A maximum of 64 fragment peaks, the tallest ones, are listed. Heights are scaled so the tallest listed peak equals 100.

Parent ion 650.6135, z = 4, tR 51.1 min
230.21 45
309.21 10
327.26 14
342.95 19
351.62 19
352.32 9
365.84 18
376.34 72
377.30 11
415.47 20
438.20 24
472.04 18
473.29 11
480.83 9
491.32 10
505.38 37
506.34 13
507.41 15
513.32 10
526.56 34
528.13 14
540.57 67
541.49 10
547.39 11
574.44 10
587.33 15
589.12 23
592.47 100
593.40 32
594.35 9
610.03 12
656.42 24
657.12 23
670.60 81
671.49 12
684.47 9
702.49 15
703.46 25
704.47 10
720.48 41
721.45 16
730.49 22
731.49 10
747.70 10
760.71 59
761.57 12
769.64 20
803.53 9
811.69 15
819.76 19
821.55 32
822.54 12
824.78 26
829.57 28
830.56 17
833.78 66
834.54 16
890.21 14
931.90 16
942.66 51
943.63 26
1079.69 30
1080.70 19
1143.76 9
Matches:
1. (+229.16)-VYTHVLHPYPTQITQSEK(+229.16) - firm, 99%
Modified residues: a TMT 6/10/11-plex tag on the N-terminus and a TMT 6/10/11-plex tag on K18
Molecular formula: C114[13C]8H189N27[15N]2O33
Matched intensity: 62%
Bond coverage: 13 of 17
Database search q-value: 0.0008
Protein: Dolichyl-diphosphooligosaccharide--protein glycosyltransferase subunit 1 (RPN1, P04843)
Protein positions: 134-151
Neutral mass: 2598.425 Da
Peptide ends: one end was not made by the enzyme
Assignments:
376.34  y1
505.38  y2
592.47  y3
720.48  y4
821.55  y5
730.49  b4
365.84  b4++
415.47  b5++
942.66  b6
472.04  b6++
1079.69  b7
540.57  b7++
589.12  b8++
670.60  b9++
769.64  b11++
833.78  b12++
890.21  b13++
574.44  y3-H2O
803.53  y5-H2O
702.49  y4-H2O or a4
760.71  b11-H2O++ or y11++
829.57  b5 or y12++
377.30  y1 isotope
506.34  y2 isotope
721.45  y4 isotope
731.49  b4 isotope
822.54  y5 isotope
943.63  b6 isotope
1080.70  b7 isotope

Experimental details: The material is from Homo sapiens. Enzymatic digestion was performed using trypsin. Acquired on Orbitrap Fusion with HCD. MS2 resolution: low (0.5 m/z tolerance).